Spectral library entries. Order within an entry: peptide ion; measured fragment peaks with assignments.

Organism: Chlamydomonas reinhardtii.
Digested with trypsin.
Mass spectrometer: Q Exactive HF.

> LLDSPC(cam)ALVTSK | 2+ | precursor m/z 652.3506
129.102, 3 = y1-H2O
136.076, 3
175.087, 6
175.119, 3
199.180, 9 = a2
227.175, 3 = b2
229.118, 8
234.145, 3 = y2
257.113, 17
258.090, 3
272.162, 2
328.150, 26
335.192, 6 = y3
338.148, 2
342.201, 4 = b3
385.171, 29
400.265, 3
434.262, 7 = y4
438.236, 5 = y8^2
442.213, 4 = internal PC(cam)AL
450.215, 6
474.165, 4
508.752, 7
516.245, 2
531.184, 3
541.274, 6
547.347, 4 = y5
561.192, 3
575.212, 3
583.349, 3
599.304, 2
610.252, 6
612.347, 9
616.292, 3
618.383, 5 = y6
643.820, 4
644.278, 9
669.367, 52
680.277, 3
689.291, 8
691.349, 5
707.302, 100
727.304, 5
764.314, 7
778.408, 8 = y7
781.382, 3
790.347, 4
808.348, 57
815.408, 5
832.428, 42
845.480, 5
875.463, 45 = y8
882.409, 13
921.432, 10
924.512, 6
962.490, 18 = y9
978.454, 46
1000.488, 6
1034.493, 18
1049.481, 9
1059.515, 10 = y10-H2O
1077.523, 41 = y10
1243.679, 38
1251.512, 4
Assignment confidence: 0.99

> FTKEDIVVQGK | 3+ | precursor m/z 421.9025
110.071, 9
120.081, 25 = Imm-F
129.102, 27 = y1-H2O
130.086, 5 = y1-NH3
136.076, 8
147.113, 7 = y1
175.119, 12
185.165, 9
204.134, 25 = y2
210.025, 11
221.126, 6 = a2
230.149, 4 = internal TK
240.135, 4
286.148, 5
303.531, 4
314.181, 23 = y3-H2O
315.165, 37 = y3-NH3
332.193, 26 = y3
353.693, 12
355.160, 5 = internal KED-H2O
358.163, 8 = internal EDI
369.196, 7
373.172, 10 = internal KED
383.203, 6
396.224, 7
400.216, 8
412.714, 7
414.237, 4 = y4-NH3
427.155, 4
431.261, 94 = y4
437.140, 4
443.221, 6
449.188, 5
455.150, 4
458.258, 14
474.218, 15 = internal TKED
478.233, 5
487.250, 29
506.262, 11 = b4
514.260, 6
520.249, 7
527.743, 11
530.330, 50 = y5
536.206, 7
545.301, 11
556.291, 7
559.305, 18 = b10^2
574.314, 7
585.325, 7
587.302, 14
600.334, 17
603.272, 13 = b5-H2O
621.285, 100 = b5
633.314, 11
673.326, 8
682.387, 7
690.352, 8
704.345, 10
706.376, 16 = a6
716.356, 11 = b6-H2O
734.369, 44 = b6
758.428, 13 = y7
887.477, 38 = y8
901.440, 5
Assignment confidence: 0.99